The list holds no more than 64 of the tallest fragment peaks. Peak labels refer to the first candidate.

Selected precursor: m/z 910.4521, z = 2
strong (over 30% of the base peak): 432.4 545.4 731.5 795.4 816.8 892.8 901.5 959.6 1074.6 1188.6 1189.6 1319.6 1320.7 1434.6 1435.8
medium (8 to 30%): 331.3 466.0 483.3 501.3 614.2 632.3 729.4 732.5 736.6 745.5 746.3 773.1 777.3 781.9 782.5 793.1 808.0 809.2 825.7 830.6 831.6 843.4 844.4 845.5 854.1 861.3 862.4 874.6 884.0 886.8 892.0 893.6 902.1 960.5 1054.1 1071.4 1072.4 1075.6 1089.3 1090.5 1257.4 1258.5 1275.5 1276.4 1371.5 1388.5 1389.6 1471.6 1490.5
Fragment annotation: 331.3 -> y3 | 432.4 -> y4 | 545.4 -> y5 | 731.5 -> y6 | 830.6 -> y7 | 959.6 -> y8 | 1074.6 -> y9 | 1188.6 -> y10 | 1319.6 -> y11 | 1434.6 -> y12 | 781.9 -> y13++ | 825.7 -> y14++ | 854.1 -> y15++ | 501.3 -> b5 | 632.3 -> b6 | 746.3 -> b7 | 861.3 -> b8 | 1089.3 -> b10 | 1275.5 -> b11 | 1388.5 -> b12 | 483.3 -> b5-H2O | 614.2 -> b6-H2O | 729.4 -> b7-NH3 | 843.4 -> b8-H2O | 1071.4 -> b10-H2O | 1072.4 -> b10-NH3 | 1257.4 -> b11-H2O | 1371.5 -> b12-NH3 | 1471.6 -> b13-H2O | 901.5 -> p-H2O++ | 732.5 -> y6 M+1 | 831.6 -> y7 M+1 | 862.4 -> b8 M+1 | 960.5 -> y8 M+1 | 1075.6 -> y9 M+1 | 1090.5 -> b10 M+1 | 1189.6 -> y10 M+1 | 1276.4 -> b11 M+1 | 1320.7 -> y11 M+1 | 1389.6 -> b12 M+1
Sequence: IGSQDMNDEVWLTLAK [secure, 99%]
Mods: none; Monoisotopic mass: 1818.8822 Da; Precursor mass error: +4.1 ppm; Explained intensity: 68%; Bond coverage: 13 of 15; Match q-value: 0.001; Precursor neutral mass: 1818.890 Da; Order not shown by the fragments: L14-K16

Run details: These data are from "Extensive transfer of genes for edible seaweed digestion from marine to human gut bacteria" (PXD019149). The sample was sourced from Bacteroides thetaiotaomicron. Sample conditions: strain: 3731. Protease: trypsin. The instrument in this experiment was LTQ Orbitrap Classic. Fragment m/z values are accurate only to about 0.5.